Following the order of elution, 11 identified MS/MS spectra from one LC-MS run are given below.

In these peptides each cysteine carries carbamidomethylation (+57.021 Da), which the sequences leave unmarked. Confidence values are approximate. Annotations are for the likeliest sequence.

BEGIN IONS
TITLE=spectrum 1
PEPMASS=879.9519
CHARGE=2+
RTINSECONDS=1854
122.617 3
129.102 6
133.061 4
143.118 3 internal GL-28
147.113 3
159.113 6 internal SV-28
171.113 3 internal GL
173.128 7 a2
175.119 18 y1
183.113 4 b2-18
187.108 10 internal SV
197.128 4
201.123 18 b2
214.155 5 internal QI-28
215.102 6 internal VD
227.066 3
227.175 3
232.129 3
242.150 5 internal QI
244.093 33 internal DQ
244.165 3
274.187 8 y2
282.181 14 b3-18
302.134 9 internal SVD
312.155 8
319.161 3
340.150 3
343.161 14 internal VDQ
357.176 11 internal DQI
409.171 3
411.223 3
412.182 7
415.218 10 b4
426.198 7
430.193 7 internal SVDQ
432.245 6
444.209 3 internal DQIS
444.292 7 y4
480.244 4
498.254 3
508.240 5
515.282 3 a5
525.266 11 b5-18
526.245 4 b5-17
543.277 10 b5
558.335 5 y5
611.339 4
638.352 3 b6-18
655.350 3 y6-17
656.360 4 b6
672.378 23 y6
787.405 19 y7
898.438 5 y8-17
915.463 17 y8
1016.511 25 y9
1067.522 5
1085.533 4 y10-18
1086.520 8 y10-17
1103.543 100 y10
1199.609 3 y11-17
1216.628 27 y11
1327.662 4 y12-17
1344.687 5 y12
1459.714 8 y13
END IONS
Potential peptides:
* LSVDQISTQDNNGLVR (prob. 99%)
Molecular formula: C72H123N23O28

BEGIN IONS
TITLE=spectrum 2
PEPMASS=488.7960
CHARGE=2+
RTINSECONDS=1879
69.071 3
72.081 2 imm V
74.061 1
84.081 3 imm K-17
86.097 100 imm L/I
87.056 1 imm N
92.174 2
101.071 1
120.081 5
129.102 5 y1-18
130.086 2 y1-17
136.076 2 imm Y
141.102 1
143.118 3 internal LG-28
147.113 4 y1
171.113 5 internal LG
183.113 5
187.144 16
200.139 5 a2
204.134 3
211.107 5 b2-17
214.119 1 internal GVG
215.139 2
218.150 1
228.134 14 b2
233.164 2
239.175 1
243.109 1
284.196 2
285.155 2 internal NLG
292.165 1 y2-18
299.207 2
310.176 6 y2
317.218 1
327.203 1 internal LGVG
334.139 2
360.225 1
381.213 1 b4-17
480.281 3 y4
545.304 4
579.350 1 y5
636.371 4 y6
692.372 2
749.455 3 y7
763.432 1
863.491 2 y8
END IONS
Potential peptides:
* INLGVGIYK (prob. 99%)
Molecular formula: C46H77N11O12

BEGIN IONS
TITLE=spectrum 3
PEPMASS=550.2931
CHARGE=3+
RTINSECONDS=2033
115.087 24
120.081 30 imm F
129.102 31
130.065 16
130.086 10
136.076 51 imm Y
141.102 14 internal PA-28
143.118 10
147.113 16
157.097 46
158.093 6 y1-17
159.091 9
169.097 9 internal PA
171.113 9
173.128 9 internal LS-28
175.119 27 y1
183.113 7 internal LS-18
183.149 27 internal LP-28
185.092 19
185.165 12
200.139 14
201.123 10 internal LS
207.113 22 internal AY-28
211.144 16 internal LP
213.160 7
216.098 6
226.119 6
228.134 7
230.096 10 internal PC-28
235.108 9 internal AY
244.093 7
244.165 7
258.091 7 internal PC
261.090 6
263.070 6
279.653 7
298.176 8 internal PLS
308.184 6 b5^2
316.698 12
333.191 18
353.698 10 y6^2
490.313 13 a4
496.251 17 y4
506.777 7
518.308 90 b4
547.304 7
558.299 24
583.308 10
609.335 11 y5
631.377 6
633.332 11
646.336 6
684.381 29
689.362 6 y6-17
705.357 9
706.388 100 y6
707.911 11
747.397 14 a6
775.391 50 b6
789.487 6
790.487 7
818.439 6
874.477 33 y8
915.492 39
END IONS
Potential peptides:
* RFTLPCPAPLSAYR (prob. 99%)
Molecular formula: C75H117N21O19S

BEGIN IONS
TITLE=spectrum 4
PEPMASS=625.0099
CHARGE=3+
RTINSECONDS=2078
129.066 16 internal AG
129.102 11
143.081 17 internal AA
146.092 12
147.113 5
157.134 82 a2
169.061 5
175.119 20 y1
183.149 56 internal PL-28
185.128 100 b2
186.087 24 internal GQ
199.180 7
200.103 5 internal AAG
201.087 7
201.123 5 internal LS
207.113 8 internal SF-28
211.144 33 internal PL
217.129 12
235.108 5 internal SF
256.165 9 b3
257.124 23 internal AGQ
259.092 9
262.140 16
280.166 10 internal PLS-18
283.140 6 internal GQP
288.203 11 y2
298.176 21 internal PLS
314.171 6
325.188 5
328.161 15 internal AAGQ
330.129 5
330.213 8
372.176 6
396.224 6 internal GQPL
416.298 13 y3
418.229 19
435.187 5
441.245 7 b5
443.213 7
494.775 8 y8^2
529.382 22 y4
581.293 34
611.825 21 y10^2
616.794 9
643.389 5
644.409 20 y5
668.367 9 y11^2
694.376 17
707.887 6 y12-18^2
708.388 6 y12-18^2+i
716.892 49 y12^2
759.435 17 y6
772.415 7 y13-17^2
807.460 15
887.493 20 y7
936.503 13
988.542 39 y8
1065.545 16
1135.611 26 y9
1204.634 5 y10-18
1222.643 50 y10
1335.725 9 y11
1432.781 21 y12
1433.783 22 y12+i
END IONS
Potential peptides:
* IAAGQPLSFTQDDIKLR (prob. 99%)
Molecular formula: C83H137N23O26

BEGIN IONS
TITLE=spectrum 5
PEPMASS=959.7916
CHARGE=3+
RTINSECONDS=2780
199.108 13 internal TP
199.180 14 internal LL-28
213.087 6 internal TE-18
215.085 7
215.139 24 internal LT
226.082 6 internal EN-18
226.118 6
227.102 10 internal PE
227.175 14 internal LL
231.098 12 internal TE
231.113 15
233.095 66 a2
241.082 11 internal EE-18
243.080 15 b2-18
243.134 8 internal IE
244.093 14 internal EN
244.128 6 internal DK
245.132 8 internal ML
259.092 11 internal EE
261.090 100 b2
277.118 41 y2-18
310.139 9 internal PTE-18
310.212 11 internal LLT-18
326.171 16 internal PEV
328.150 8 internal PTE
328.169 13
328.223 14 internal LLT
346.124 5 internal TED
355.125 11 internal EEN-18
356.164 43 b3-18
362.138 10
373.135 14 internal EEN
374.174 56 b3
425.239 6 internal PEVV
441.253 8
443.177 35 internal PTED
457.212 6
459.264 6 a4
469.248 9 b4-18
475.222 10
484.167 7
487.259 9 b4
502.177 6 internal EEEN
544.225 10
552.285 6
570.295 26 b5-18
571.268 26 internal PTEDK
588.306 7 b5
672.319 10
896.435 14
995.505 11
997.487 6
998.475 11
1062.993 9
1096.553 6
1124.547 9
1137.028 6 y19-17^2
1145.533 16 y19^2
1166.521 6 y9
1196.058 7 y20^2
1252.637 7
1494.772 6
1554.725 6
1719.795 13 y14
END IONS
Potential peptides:
* EMLLTPTEDKPEVVEKIEEENEEF (prob. 90%)
Molecular formula: C125H197N27O48S

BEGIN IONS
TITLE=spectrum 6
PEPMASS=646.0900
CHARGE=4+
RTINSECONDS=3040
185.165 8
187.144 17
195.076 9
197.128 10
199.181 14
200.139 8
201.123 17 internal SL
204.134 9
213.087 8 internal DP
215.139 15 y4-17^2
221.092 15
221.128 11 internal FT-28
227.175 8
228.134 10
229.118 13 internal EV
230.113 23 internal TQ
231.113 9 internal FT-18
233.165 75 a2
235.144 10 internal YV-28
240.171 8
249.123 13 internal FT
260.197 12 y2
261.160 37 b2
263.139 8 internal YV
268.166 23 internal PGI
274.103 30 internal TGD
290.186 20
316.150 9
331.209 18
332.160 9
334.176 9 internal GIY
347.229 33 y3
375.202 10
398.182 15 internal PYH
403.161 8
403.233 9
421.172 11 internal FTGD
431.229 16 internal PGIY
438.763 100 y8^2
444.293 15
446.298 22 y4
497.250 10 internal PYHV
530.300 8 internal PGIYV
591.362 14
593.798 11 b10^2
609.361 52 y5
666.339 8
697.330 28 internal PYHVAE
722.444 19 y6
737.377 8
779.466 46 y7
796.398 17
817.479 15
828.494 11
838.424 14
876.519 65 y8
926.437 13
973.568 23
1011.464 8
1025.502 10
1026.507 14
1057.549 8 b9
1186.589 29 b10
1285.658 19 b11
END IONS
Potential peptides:
* FLTQPYHVAEVFTGDPGIYVSLK (prob. 99%)
Molecular formula: C123H181N27O34

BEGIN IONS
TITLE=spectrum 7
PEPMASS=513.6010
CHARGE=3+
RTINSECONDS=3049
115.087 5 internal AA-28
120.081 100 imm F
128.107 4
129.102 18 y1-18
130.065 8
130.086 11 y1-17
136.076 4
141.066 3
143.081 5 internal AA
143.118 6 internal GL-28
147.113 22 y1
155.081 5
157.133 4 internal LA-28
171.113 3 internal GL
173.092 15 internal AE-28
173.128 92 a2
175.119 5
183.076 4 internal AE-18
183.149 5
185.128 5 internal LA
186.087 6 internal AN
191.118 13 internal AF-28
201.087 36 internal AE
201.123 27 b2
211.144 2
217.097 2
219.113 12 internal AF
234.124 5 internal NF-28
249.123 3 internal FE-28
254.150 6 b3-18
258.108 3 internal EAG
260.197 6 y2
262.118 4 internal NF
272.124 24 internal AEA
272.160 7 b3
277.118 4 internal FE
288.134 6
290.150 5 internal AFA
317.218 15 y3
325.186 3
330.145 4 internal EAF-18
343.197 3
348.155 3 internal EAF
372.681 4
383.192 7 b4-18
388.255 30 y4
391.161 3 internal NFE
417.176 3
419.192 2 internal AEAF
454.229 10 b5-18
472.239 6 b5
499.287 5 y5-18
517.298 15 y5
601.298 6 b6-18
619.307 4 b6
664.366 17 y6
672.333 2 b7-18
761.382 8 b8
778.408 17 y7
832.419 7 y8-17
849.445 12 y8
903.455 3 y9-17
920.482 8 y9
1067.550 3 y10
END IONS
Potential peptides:
* SLAEAFAANFEAGLK (prob. 99%)
Molecular formula: C70H107N17O22

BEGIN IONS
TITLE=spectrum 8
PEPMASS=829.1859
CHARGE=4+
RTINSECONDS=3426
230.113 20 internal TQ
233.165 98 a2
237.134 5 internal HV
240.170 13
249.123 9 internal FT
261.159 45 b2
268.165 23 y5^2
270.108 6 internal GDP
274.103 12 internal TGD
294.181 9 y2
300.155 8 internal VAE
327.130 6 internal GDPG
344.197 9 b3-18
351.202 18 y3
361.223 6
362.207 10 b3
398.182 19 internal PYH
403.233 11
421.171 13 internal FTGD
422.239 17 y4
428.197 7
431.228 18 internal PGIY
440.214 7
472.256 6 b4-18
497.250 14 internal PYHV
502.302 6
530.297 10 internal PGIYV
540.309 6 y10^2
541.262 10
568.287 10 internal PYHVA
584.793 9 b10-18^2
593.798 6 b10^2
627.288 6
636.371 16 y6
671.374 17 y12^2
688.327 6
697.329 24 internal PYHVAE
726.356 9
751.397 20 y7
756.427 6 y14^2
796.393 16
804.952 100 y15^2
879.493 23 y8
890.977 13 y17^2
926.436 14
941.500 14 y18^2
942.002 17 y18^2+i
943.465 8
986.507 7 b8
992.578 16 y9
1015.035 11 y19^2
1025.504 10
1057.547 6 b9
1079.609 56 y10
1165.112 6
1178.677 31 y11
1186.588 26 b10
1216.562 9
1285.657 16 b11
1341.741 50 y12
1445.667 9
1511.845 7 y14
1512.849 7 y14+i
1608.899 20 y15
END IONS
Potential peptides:
* FLTQPYHVAEVFTGDPGIYVSLKDTLAGFK (prob. 99%)
Molecular formula: C157H233N35O44

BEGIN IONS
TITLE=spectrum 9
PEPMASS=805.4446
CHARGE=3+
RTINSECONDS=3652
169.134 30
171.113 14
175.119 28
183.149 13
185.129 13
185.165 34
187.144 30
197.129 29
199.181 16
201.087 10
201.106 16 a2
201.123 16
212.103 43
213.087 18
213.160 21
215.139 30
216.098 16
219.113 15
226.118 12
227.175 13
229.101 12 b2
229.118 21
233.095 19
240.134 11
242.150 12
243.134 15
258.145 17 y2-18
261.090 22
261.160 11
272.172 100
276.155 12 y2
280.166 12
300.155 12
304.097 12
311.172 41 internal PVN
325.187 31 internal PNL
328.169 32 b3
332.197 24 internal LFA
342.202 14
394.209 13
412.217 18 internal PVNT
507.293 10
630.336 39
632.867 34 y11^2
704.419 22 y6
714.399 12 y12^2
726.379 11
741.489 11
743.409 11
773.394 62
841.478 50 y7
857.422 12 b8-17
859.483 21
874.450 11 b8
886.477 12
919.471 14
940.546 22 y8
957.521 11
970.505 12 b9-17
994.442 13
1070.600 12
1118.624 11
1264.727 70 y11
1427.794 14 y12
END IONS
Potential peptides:
* MPVNTLFALYPNLVHTLTLEK (prob. 90%)
Molecular formula: C113H180N26O30S

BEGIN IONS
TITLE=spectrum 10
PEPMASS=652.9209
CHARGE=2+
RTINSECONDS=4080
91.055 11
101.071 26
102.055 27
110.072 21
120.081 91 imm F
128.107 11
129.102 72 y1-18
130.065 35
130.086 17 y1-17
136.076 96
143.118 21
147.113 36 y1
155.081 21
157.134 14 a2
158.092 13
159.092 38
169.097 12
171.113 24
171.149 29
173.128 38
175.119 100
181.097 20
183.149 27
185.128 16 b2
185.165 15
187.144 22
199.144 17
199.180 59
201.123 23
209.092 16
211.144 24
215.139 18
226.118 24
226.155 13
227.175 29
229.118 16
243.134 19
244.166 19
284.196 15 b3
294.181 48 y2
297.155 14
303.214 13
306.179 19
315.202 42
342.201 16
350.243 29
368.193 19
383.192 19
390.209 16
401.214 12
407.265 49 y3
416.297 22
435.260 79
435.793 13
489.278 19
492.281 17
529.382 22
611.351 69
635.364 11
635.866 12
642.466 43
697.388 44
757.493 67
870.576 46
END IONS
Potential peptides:
* ALVLFALAVIFK (prob. 90%)
Molecular formula: C67H109N13O13

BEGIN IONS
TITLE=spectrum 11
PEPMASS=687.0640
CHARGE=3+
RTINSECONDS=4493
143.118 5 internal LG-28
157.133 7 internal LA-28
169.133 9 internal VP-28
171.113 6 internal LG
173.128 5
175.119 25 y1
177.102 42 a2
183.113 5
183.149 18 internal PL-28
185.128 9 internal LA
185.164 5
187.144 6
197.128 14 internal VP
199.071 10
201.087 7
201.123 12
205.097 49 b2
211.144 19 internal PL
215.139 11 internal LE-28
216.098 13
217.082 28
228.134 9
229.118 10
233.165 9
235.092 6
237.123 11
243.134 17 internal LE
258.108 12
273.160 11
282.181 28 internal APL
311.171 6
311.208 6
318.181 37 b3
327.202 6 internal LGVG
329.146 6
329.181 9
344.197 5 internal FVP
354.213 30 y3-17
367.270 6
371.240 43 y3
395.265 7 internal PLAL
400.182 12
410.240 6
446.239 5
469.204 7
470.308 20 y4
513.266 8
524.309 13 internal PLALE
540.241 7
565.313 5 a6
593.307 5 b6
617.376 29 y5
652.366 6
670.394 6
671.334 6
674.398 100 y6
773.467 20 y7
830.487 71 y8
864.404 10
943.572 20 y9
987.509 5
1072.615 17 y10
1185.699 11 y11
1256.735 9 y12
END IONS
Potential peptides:
* GFLFGAPLALELGVGFVPVR (prob. 99%)
Molecular formula: C101H155N23O23
Likely interfering peptide: GAEAALSALEM[Oxidation]INVLSQIES, charge 3, m/z 688.02; its peaks: y2 235.092, b3 258.108, b4 329.146, b5 400.182, b6 513.266, b8 671.334

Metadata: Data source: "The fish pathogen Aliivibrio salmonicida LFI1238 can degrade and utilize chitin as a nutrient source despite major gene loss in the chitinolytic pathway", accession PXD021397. organism=Aliivibrio salmonicida LFI1238. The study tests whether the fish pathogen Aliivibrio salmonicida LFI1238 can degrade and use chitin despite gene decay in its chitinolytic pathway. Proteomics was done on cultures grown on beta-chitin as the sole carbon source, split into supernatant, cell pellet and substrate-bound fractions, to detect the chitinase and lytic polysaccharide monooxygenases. Recorded for this sample: strain: LFI1238; medium: minimal medium with 1% beta-chitin as sole carbon source; time: mid-exponential phase. Cleaved with trypsin. The measurements used Q Exactive as the mass spectrometer and HCD for fragmentation.